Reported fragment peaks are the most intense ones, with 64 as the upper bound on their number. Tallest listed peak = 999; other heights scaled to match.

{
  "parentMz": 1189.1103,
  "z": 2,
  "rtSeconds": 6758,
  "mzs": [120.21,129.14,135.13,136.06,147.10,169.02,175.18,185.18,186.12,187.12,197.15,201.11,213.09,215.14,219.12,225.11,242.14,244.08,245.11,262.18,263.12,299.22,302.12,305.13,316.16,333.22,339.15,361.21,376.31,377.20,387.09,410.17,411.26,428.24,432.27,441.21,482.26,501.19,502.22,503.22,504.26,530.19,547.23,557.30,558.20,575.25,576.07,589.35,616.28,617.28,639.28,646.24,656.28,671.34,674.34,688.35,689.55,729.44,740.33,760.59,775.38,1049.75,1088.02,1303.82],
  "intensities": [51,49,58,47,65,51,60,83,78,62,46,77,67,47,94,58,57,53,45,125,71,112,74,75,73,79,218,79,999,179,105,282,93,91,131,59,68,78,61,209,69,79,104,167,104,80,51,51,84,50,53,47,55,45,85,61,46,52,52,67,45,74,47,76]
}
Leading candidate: ELGGAFVSVDVTETDQIIAAVDK [99%]
Modifications: none; Precursor error: +0.0 ppm; Share of listed intensity explained: 37%; Backbone bonds with an ion: 10 of 22; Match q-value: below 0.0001; Stretches of unproven order: E1-A5, S8-Q16
Assignments:
m/z 147.10: y1
m/z 262.18: y2
m/z 361.21: y3
m/z 432.27: y4
m/z 503.22: y5
m/z 616.28: y6
m/z 729.44: y7
m/z 428.24: b5
m/z 575.25: b6
m/z 674.34: b7
m/z 129.14: y1-H2O
m/z 244.08: y2-H2O
m/z 225.11: b2-H2O
m/z 339.15: b4-H2O
m/z 410.17: b5-H2O
m/z 557.30: b6-H2O
m/z 656.28: b7-H2O
m/z 215.14: a2
m/z 547.23: a6
m/z 120.21: imm(F)
m/z 411.26: b5-H2O 13C
m/z 504.26: y5 13C

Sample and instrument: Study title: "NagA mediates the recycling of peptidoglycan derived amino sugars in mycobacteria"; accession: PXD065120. Organism: Mycolicibacterium smegmatis. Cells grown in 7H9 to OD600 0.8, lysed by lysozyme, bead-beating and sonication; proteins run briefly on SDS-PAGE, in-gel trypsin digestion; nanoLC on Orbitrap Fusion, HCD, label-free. Experimental condition: material: whole cells; medium: Middlebrook 7H9; time: mid-exponential phase (OD600 0.8); genotype: wild type. For digestion, trypsin was used. The spectra were recorded on Orbitrap Fusion. Fragments were measured at unit resolution, so match them within 0.5 m/z.